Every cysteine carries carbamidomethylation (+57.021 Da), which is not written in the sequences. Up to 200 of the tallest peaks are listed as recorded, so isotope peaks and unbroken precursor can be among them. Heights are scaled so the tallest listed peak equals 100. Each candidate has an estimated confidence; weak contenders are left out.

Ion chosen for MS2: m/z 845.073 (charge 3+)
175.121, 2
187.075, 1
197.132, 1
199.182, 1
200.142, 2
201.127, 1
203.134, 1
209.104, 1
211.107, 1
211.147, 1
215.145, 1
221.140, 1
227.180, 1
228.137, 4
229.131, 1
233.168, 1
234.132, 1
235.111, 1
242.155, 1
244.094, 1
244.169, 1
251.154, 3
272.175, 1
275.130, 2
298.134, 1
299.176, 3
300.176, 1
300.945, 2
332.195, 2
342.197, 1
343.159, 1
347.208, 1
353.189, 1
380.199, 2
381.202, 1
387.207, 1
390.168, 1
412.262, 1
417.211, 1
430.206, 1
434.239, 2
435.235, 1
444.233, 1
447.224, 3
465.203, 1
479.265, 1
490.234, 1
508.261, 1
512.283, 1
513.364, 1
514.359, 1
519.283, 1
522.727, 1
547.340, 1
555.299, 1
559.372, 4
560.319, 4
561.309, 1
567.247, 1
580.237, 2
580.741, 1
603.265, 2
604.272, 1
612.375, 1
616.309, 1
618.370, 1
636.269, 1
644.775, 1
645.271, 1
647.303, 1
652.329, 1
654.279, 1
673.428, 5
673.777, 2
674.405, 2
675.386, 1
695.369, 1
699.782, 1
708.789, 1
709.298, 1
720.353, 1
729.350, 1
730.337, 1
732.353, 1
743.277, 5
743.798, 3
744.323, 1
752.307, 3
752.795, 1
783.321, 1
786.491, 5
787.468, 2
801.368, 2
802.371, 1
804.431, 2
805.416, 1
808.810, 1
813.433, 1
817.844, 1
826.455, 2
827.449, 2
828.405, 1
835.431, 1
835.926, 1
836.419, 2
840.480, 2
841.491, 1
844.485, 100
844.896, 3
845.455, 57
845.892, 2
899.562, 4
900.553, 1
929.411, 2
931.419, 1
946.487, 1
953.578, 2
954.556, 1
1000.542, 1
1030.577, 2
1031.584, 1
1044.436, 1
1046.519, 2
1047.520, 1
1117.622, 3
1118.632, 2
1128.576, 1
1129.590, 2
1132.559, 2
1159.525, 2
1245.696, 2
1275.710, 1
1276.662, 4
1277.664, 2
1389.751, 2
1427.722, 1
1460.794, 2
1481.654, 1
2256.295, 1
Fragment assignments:
y2-H2O	200.142
y2-NH3	201.127
b2	275.130
y3	332.195
y4	447.224
b7^2	465.203
b8^2	522.727
y5	560.319
b4	567.247
b9^2	580.237
b9^2 13C	580.741
b5-H2O	636.269
b5	654.279
b12-H2O^2	699.782
b12^2	708.789
b13-H2O^2	743.277
b13-NH3^2	743.798
b13^2	752.307
b6-H2O	783.321
y7	786.491
b14-H2O^2	808.810
y8	899.562
b7	929.411
y9	1030.577
y9 13C	1031.584
b8	1044.436
y10	1117.622
y10 13C	1118.632
y12	1245.696
Candidates:
* HHYESFQDDEGASMLILLDNAK (90%)
PTMs: none
Molecular formula: C110H165N29O38S
Share of listed intensity explained: 17%
Cleavages seen: 14 of 21
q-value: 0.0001
Protein match: Glycosaminoglycan xylosylkinase (FAM20B, O75063)
Residues: 291-312
Organism: Homo sapiens
Order taken from the database: Y3-E4, F6-Q7, G11-A12, N20-K22

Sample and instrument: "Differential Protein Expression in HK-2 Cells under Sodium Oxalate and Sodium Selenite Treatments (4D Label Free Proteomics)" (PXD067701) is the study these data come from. Organism: Homo sapiens. Sample details: strain: HK-2; material: cells; treatment: sodium oxalate. Protein cleavage by trypsin. Tandem mass spectra were obtained on Q Exactive by means of HCD fragmentation.